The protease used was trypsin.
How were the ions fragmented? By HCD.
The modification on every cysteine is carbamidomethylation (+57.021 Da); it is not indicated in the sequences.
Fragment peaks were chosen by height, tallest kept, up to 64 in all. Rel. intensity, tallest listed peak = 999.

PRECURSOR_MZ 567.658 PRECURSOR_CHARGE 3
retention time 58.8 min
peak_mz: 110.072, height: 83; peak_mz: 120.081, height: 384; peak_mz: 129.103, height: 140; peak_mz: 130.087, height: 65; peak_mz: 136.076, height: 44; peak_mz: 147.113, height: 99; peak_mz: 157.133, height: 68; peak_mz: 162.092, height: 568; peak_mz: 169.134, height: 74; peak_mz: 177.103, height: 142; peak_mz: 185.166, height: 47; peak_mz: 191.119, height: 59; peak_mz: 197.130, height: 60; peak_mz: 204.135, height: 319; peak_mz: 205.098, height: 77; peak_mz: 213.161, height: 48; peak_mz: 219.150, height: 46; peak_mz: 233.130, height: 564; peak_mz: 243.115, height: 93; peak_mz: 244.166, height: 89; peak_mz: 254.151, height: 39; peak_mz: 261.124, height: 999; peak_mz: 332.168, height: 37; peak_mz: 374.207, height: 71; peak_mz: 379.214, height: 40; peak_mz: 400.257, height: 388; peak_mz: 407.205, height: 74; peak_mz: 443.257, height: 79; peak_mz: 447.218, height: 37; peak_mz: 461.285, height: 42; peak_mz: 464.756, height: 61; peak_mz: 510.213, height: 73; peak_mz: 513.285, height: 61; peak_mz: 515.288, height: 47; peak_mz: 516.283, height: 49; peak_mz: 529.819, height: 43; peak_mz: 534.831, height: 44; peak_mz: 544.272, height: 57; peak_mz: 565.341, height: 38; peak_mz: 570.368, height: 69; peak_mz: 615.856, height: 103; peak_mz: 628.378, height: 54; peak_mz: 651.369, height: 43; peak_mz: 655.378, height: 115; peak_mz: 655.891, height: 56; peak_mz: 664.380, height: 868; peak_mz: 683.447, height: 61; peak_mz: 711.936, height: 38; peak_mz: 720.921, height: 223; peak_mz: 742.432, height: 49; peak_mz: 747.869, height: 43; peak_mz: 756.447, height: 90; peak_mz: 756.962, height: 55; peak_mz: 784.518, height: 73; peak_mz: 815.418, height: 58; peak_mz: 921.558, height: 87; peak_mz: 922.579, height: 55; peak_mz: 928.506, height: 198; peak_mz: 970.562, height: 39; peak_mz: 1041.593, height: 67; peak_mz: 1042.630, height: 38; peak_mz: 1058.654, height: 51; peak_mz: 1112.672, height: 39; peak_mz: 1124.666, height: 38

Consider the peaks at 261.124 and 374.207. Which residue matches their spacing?
Delta = 113.083; match: leucine or isoleucine (L/I) (residue mass 113.084).

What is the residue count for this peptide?
It contains 16 residues.

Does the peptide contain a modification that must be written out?
Yes. Mods: acetylation on the N-terminus.

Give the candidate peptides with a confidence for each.
[Acetyl]-FALPTAHHTLGLPVGK
Probability correct: 0.99

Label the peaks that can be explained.
110.072 (immonium H), 120.081 (immonium F), 129.103 (y1-H2O), 130.087 (y1-NH3), 147.113 (y1), 162.092 (a1), 169.134 (internal-PV-CO), 197.130 (internal-PV), 204.135 (y2), 233.130 (a2), 243.115 (b2-H2O), 254.151 (internal-PVG), 261.124 (b2), 374.207 (b3), 400.257 (y4), 407.205 (internal-PTAH), 443.257 (y13+++), 461.285 (y9++), 529.819 (y10++), 570.368 (y6), 615.856 (y12++), 655.378 (y13-H2O++), 664.380 (y13++), 683.447 (y7), 720.921 (y14++), 756.447 (y15++), 921.558 (y9), 1041.593 (y10-NH3)